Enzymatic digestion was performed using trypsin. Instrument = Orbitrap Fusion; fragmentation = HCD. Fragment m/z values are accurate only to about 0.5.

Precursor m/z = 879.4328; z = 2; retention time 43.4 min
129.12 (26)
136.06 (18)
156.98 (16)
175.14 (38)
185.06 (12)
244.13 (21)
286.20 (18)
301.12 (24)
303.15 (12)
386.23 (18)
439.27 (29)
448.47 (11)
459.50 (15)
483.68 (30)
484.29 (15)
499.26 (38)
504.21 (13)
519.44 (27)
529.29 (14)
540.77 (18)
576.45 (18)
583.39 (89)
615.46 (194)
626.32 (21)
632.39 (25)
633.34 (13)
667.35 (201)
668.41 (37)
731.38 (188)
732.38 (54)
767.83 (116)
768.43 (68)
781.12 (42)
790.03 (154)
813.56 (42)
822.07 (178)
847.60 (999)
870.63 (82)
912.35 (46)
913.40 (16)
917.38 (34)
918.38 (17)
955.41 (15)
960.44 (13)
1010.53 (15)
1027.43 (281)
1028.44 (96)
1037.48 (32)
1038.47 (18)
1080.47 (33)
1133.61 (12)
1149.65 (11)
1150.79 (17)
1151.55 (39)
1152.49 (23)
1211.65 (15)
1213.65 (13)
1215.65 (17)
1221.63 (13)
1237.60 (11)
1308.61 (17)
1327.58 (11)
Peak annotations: y1 (175.14), y6 (731.38), y10++ (615.46), y14++ (822.07), b2 (244.13), b3 (301.12), b8 (912.35), b9 (1027.43), precursor-H2O++ (870.63), y6 isotope (732.38), b8 isotope (913.40), b9 isotope (1028.44)
Best hit: DQGIDLRNDPLAM(ox)QR
Probability: 0.99
Alternative assignments: none
Theoretical neutral mass: 1756.8526 Da; Precursor error: -0.9 ppm; Bond coverage: 7 of 14; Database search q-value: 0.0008; Neutral mass: 1756.851 Da